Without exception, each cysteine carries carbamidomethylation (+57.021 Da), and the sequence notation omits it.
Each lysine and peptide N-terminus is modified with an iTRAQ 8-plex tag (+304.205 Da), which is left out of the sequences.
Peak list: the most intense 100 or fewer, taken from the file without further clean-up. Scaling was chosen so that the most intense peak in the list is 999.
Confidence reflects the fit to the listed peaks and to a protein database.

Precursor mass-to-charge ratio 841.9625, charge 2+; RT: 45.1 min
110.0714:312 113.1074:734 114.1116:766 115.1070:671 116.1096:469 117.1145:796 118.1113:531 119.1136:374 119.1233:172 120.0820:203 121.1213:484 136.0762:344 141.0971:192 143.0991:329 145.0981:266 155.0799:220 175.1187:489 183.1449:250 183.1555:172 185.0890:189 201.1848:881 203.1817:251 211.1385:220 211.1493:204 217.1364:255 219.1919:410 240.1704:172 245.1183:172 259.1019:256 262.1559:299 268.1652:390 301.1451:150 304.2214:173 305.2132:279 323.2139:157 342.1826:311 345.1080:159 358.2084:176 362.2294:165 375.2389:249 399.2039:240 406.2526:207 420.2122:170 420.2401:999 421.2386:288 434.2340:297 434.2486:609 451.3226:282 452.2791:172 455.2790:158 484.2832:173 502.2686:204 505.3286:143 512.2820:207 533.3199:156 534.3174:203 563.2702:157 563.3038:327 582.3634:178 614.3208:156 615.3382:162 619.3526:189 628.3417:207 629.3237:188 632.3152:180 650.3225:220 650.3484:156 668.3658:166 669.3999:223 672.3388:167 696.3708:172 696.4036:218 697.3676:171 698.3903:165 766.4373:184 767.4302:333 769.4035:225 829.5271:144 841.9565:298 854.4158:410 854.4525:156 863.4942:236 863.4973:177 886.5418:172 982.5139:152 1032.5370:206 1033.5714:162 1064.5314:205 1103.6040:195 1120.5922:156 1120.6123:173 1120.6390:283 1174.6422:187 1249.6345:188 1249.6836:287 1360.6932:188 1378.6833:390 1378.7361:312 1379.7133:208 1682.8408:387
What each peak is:
113.1074  reporter ion
114.1116  reporter ion
115.1070  reporter ion
116.1096  reporter ion
117.1145  reporter ion
118.1113  reporter ion
119.1136  reporter ion
121.1213  reporter ion
175.1187  y1
245.1183  y2-NH3
262.1559  y2
305.2132  whole tag
358.2084  y3-NH3
375.2389  y3
406.2526  a1
434.2486  b1
563.3038  b2
619.3526  y5
632.3152  b3-H2O
650.3225  b3
841.9565  precursor^2+
854.4158  b5
1033.5714  y9
1064.5314  b7
1103.6040  y10-NH3
1120.6123  y10
1249.6836  y11
Top candidate: EESFGPIMIISR
How sure: 0.99
Calculated mass: 1681.9016 Da
Intensity explained: 37%
Bond coverage: 8 of 11

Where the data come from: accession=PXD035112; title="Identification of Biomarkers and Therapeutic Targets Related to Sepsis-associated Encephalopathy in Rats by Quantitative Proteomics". Species: Rattus norvegicus. The sample: strain: Sprague-Dawley; material: whole brain tissue; time: 24 h after surgery; mixed groups: cecal ligation and puncture sepsis and sham surgery. The proteins underwent trypsin digestion. Mass spectrometer used: TripleTOF 5600.